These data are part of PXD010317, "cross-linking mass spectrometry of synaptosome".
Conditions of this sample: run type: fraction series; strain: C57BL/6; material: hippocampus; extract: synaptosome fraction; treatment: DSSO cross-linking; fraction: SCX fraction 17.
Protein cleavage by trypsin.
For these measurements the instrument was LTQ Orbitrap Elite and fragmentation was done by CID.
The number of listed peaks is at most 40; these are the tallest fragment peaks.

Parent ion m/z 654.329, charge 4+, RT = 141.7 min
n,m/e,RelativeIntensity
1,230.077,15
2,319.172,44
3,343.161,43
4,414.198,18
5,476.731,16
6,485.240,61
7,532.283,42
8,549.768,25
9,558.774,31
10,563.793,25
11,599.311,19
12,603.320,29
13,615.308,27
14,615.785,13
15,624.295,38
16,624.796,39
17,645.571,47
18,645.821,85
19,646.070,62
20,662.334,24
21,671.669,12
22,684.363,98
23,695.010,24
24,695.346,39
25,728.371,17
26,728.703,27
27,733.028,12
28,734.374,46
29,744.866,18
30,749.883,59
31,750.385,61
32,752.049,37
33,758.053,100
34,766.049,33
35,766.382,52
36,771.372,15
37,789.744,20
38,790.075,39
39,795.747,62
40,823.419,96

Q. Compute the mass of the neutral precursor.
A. The neutral mass is 2613.287 Da, from (m/z − 1.00728) × 4.

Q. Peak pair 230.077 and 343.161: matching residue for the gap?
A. Gap 113.084: leucine or isoleucine (L/I), residue mass 113.084.

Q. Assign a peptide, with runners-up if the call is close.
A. NDLASRNPTFMGLALHC(+57.02)IANVGSR
Reliability: firm, 99%

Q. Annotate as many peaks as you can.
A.
- 319.17: y3
- 532.28: y5
- 603.32: y6
- 563.79: y10++
- 599.31: y11++
- 684.36: y13++
- 749.88: y14++
- 823.42: y15++
- 615.31: y17+++
- 734.37: y20+++
- 758.05: y21+++
- 795.75: y22+++
- 230.08: b2
- 343.16: b3
- 414.20: b4
- 771.37: b7
- 485.24: b9++
- 558.77: b10++
- 624.30: b11++
- 744.87: b14++
- 695.01: b19+++
- 733.03: b20+++
- 766.05: b21+++
- 476.73: b9-NH3++
- 549.77: b10-H2O++
- 615.79: b11-NH3++
- 624.80: b11++ isotope
- 695.35: b19+++ isotope
- 750.39: y14++ isotope
- 766.38: b21+++ isotope

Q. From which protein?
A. AP-2 complex subunit alpha-2 (Ap2a2, P17427), residues 118 to 141.